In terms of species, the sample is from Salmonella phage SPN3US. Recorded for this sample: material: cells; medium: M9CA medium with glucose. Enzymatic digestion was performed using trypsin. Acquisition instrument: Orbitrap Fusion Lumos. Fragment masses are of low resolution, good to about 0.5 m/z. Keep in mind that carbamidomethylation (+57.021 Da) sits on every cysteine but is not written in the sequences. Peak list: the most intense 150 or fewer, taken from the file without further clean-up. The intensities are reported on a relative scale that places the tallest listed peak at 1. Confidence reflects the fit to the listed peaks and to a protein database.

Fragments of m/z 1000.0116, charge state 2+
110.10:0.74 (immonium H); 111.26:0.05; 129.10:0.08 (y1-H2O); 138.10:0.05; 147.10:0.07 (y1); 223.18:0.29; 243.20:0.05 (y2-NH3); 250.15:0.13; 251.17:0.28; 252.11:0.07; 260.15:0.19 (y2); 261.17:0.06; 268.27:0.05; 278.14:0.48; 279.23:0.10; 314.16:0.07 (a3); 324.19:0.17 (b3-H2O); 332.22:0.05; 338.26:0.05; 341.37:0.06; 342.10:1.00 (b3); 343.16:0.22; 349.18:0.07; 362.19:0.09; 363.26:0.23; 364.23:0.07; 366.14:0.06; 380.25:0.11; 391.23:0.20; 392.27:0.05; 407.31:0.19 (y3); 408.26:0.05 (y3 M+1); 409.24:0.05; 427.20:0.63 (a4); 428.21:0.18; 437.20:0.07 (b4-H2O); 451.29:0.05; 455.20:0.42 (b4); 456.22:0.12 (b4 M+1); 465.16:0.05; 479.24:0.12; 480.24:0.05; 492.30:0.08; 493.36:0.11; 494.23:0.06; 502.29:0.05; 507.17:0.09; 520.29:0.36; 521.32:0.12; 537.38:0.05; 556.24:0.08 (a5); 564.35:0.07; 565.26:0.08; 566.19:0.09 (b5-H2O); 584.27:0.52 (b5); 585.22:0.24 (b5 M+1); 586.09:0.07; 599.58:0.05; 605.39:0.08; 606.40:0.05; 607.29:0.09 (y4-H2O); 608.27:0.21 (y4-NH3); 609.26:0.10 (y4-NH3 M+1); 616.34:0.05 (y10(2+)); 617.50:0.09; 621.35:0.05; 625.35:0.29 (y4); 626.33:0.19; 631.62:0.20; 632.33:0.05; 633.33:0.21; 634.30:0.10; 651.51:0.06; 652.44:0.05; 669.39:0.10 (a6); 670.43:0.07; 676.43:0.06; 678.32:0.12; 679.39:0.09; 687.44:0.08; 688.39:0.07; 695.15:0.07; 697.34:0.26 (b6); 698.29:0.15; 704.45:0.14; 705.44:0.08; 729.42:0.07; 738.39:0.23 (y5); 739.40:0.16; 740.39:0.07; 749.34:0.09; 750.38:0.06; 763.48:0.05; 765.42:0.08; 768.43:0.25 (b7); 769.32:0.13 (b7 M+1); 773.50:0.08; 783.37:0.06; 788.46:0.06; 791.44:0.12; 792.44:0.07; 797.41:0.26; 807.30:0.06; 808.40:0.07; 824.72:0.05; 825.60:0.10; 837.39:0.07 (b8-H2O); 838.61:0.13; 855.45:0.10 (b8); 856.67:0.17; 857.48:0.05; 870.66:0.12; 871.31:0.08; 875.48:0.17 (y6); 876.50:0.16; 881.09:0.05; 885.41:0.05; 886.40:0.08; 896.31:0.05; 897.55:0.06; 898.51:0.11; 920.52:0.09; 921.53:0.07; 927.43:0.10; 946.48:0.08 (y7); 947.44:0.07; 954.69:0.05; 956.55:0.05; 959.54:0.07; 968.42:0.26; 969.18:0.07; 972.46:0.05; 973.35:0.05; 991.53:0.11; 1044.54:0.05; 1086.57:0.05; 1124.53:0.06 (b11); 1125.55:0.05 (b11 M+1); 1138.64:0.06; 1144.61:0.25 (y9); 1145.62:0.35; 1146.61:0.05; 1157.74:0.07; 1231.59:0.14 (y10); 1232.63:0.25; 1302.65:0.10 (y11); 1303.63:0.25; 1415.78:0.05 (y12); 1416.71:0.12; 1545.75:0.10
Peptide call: M[Oxidation]GHIELASPTAHIW[Dioxidation]FLK, 90%
Modified residues: oxidation on M1 and dioxidation on W14
Matched intensity: 39%
Bond coverage: 13 of 16
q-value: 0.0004
Order not fixed by the main ion series: M1-H3, P9-T10